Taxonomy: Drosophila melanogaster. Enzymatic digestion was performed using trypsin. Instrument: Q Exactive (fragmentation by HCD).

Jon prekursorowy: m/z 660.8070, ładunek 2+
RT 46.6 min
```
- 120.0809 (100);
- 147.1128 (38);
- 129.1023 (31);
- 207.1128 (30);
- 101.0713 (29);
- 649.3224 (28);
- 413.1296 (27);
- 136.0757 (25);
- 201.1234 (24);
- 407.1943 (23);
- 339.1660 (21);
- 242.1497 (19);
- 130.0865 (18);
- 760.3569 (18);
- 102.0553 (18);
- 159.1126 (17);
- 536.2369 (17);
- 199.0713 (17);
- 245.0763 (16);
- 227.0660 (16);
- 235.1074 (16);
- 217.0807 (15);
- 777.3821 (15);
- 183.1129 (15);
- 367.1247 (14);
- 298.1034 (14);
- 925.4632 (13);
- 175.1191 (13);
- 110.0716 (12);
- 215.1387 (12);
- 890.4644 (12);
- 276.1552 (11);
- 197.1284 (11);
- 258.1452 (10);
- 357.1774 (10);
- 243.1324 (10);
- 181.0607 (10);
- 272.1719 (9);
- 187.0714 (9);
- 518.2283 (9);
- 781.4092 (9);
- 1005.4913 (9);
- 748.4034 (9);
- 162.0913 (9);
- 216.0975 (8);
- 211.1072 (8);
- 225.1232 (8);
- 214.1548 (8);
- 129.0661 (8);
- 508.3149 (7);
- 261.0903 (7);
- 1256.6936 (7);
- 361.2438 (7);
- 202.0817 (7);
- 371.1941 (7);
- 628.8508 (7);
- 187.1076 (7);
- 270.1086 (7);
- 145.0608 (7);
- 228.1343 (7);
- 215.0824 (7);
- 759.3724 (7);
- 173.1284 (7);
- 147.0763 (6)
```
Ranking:
1) EDADLQLEMEK: 90%
Modifications: none
Theoretical neutral mass: 1319.5915 Da
Intensity explained: 42%
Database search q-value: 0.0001
Neutral mass: 1319.599 Da
Order taken from the database: E1-D2
Identified fragments:
```
- 120.0809 (100) unknown;
- 147.1128 (38) y1+;
- 129.1023 (31) y1-H2O+;
- 207.1128 (30) unknown;
- 101.0713 (29) immonium Q;
- 649.3224 (28) y5+;
- 413.1296 (27) b4-H2O+;
- 136.0757 (25) unknown;
- 201.1234 (24) unknown;
- 407.1943 (23) y3+;
- 339.1660 (21) unknown;
- 242.1497 (19) unknown;
- 130.0865 (18) y1-NH3+;
- 760.3569 (18) y6-NH3+;
- 102.0553 (18) a1+;
- 159.1126 (17) unknown;
- 536.2369 (17) y4+;
- 199.0713 (17) unknown;
- 245.0763 (16) b2+;
- 227.0660 (16) b2-H2O+;
- 235.1074 (16) unknown;
- 217.0807 (15) a2+;
- 777.3821 (15) y6+;
- 183.1129 (15) unknown;
- 367.1247 (14) unknown;
- 298.1034 (14) b3-H2O+;
- 925.4632 (13) unknown;
- 175.1191 (13) unknown;
- 110.0716 (12) unknown;
- 215.1387 (12) unknown;
- 890.4644 (12) y7+;
- 276.1552 (11) y2+;
- 197.1284 (11) unknown;
- 258.1452 (10) y2-H2O+;
- 357.1774 (10) int DLQ;
- 243.1324 (10) unknown;
- 181.0607 (10) unknown;
- 272.1719 (9) unknown;
- 187.0714 (9) unknown;
- 518.2283 (9) y4-H2O+;
- 781.4092 (9) unknown;
- 1005.4913 (9) y8+;
- 748.4034 (9) unknown;
- 162.0913 (9) unknown;
- 216.0975 (8) unknown;
- 211.1072 (8) unknown;
- 225.1232 (8) unknown;
- 214.1548 (8) unknown;
- 129.0661 (8) unknown;
- 508.3149 (7) unknown;
- 261.0903 (7) unknown;
- 1256.6936 (7) unknown;
- 361.2438 (7) unknown;
- 202.0817 (7) unknown;
- 371.1941 (7) int QLE;
- 628.8508 (7) unknown;
- 187.1076 (7) unknown;
- 270.1086 (7) unknown;
- 145.0608 (7) unknown;
- 228.1343 (7) unknown;
- 215.0824 (7) unknown;
- 759.3724 (7) y6-H2O+;
- 173.1284 (7) unknown;
- 147.0763 (6) unknown
```